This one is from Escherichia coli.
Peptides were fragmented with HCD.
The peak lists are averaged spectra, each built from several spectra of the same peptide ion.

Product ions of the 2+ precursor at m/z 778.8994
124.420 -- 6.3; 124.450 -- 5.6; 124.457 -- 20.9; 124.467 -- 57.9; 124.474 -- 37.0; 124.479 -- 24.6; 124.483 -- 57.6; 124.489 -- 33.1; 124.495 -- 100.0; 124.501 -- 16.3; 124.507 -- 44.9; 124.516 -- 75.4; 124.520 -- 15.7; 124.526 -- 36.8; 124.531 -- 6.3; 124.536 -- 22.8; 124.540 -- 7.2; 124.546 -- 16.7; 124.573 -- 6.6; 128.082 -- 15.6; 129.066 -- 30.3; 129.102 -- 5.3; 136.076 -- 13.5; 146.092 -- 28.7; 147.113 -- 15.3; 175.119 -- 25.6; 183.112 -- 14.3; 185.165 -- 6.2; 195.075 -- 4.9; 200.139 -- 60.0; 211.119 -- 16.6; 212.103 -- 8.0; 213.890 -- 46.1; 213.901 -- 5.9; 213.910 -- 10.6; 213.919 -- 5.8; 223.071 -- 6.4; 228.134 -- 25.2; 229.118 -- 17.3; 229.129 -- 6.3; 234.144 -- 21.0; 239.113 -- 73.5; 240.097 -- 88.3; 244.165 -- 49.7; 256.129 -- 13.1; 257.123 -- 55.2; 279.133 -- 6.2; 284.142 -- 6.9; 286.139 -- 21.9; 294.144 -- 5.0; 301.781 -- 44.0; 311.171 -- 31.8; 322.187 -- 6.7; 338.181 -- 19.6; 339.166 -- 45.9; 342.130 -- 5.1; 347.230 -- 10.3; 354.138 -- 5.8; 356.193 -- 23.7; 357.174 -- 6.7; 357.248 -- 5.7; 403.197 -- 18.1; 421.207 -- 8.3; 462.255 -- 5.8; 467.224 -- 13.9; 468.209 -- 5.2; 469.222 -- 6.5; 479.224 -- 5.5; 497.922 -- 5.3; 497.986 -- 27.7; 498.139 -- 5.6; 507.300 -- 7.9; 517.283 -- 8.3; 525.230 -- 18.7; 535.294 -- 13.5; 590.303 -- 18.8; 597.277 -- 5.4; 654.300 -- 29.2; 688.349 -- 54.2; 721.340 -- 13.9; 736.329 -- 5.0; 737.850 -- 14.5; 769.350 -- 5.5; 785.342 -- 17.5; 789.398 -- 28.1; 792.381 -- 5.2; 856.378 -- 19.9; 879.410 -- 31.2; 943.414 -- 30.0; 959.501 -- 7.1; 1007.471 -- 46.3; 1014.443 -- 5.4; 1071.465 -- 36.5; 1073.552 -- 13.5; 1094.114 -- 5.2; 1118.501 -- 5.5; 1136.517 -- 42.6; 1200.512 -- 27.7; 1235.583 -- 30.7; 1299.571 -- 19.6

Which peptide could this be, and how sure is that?
NIQQNGITPEDISK
Assignment confidence: very high, 99%

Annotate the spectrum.
y1+ +K 147.113
y2+ +S 234.144
y3+ +I 347.230
y4+ +D 462.255
y6+ +PE 688.349
y7+ +T 789.398
y9+ +GI 959.501
y10+ +N 1073.552
b2+ +NI 228.134
b3+ +Q 356.193
y1-H2O+ 129.102
b3-H2O+ 338.181
b3-NH3+ 339.166
b4-NH3+ 467.224
a2+ 200.139